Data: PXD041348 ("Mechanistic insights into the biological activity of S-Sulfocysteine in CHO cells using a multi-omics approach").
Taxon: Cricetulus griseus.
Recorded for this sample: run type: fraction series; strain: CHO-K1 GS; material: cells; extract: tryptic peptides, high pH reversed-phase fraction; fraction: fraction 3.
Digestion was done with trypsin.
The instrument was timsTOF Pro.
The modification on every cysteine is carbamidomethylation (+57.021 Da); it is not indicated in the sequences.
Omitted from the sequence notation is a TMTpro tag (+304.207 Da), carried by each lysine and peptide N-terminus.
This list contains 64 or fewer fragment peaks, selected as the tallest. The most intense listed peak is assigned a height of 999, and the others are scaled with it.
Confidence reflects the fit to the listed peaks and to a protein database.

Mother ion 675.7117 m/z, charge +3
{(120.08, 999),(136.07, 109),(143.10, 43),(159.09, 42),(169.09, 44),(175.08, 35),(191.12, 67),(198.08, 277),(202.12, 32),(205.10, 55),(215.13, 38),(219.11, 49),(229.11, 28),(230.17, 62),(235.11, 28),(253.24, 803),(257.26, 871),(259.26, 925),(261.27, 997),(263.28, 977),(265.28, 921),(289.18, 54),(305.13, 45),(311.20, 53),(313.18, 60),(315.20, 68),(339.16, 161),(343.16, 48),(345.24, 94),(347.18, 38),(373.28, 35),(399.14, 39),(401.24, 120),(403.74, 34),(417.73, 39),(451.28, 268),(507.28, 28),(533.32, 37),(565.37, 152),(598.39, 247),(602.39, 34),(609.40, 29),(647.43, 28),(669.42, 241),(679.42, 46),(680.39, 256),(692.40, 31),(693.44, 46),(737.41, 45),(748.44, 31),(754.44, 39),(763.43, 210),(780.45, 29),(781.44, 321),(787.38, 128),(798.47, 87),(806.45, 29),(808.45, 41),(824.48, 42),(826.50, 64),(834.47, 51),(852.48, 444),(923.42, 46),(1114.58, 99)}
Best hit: FLDTAFDLEAFK
Confidence in the match: 0.99
Formula: C84[13C]14H147N15[15N]4O26 | Share of listed intensity explained: 27% | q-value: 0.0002
Peak assignments: y2 +FK at 598.39 | y3 +A at 669.42 | y4 +E at 798.47 | b2 +FL at 565.37 | b3 +D at 680.39 | b4 +T at 781.44 | b5 +A at 852.48 | b7 +FD at 1114.58 | y4-H2O at 780.45 | b4-H2O at 763.43 | b5-H2O at 834.47 | immonium F at 120.08